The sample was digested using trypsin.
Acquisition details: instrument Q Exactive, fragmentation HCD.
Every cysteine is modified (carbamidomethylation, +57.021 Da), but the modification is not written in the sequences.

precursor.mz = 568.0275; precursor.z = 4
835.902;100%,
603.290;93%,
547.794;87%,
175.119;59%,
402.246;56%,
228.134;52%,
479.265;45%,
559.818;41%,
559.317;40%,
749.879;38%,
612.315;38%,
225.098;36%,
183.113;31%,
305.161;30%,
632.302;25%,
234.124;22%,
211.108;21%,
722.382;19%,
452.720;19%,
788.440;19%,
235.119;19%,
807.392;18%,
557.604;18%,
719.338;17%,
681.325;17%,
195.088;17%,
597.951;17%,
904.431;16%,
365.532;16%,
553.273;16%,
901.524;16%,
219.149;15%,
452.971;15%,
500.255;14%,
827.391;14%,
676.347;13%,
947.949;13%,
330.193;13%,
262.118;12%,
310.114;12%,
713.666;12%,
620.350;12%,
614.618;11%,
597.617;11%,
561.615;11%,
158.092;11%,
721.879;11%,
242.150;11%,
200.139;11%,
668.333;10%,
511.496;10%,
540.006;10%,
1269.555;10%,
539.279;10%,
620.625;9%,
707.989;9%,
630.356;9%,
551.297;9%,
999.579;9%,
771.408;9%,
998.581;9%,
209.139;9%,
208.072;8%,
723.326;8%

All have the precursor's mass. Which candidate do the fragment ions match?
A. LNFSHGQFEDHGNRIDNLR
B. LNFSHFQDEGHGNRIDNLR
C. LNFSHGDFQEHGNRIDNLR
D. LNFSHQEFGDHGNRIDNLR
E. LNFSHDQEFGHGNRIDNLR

C

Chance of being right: 0.99
Explained peaks: 175.119 -> y1+ | 402.246 -> y3+ | 630.356 -> y5+ | 479.265 -> y8++ | 547.794 -> y9++ | 365.532 -> y9+++ | 612.315 -> y10++ | 676.347 -> y11++ | 749.879 -> y12++ | 500.255 -> y12+++ | 807.392 -> y13++ | 835.902 -> y14++ | 557.604 -> y14+++ | 904.431 -> y15++ | 603.290 -> y15+++ | 947.949 -> y16++ | 632.302 -> y16+++ | 681.325 -> y17+++ | 719.338 -> y18+++ | 228.134 -> b2+ | 158.092 -> y1-NH3+ | 539.279 -> y9-NH3++ | 827.391 -> y14-NH3++ | 211.108 -> b2-NH3+ | 200.139 -> a2+ | 195.088 -> internal-HG | 225.098 -> internal-SH | 234.124 -> internal-NF-CO | 262.118 -> internal-NF | 310.114 -> internal-HGD